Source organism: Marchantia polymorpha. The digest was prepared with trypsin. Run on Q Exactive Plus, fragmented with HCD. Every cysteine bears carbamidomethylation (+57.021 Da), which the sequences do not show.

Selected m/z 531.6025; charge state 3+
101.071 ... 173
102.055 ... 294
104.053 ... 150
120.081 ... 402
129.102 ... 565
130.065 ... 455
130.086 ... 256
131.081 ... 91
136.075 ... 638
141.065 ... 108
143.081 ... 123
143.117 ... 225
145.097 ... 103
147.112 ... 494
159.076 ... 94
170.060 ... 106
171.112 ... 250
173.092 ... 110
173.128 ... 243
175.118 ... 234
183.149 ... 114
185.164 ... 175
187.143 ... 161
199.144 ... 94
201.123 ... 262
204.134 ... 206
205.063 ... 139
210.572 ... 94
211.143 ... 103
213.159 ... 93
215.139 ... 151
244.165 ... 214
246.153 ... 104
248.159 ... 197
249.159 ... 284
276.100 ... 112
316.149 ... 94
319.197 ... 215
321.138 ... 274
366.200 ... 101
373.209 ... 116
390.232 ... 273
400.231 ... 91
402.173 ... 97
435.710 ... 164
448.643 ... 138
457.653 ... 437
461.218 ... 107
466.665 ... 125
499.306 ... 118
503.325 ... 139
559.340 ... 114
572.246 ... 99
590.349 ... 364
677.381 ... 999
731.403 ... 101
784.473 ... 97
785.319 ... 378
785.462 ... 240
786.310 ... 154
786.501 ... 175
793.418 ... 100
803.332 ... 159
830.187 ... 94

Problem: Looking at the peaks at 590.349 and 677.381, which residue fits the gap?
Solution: Observed difference: 87.032. Matching residue: serine (S). Residue mass: 87.032.

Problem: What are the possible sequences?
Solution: TPMGGQSGSLSSLAATK (99%)

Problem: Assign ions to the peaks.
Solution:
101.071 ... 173 Q immonium
102.055 ... 294 unknown
104.053 ... 150 M immonium
120.081 ... 402 unknown
129.102 ... 565 y1-H2O
130.065 ... 455 unknown
130.086 ... 256 y1-NH3
131.081 ... 91 unknown
136.075 ... 638 unknown
141.065 ... 108 unknown
143.081 ... 123 unknown
143.117 ... 225 unknown
145.097 ... 103 unknown
147.112 ... 494 y1
159.076 ... 94 unknown
170.060 ... 106 unknown
171.112 ... 250 a2
173.092 ... 110 unknown
173.128 ... 243 unknown
175.118 ... 234 unknown
183.149 ... 114 unknown
185.164 ... 175 unknown
187.143 ... 161 unknown
199.144 ... 94 unknown
201.123 ... 262 unknown
204.134 ... 206 unknown
205.063 ... 139 unknown
210.572 ... 94 unknown
211.143 ... 103 unknown
213.159 ... 93 unknown
215.139 ... 151 unknown
244.165 ... 214 unknown
246.153 ... 104 unknown
248.159 ... 197 y2
249.159 ... 284 unknown
276.100 ... 112 unknown
316.149 ... 94 unknown
319.197 ... 215 y3
321.138 ... 274 unknown
366.200 ... 101 unknown
373.209 ... 116 y4-NH3
390.232 ... 273 y4
400.231 ... 91 unknown
402.173 ... 97 unknown
435.710 ... 164 unknown
448.643 ... 138 unknown
457.653 ... 437 unknown
461.218 ... 107 unknown
466.665 ... 125 unknown
499.306 ... 118 unknown
503.325 ... 139 unknown
559.340 ... 114 unknown
572.246 ... 99 b6
590.349 ... 364 y6
677.381 ... 999 y7
731.403 ... 101 unknown
784.473 ... 97 unknown
785.319 ... 378 b9-H2O
785.462 ... 240 unknown
786.310 ... 154 b9-NH3
786.501 ... 175 unknown
793.418 ... 100 unknown
803.332 ... 159 b9
830.187 ... 94 unknown

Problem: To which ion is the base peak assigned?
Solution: m/z 677.381 corresponds to y7, i.e. the last 7 residues (SSLAATK), charge 1+.

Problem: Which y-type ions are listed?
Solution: y1, y2, y3, y4, y6 and y7.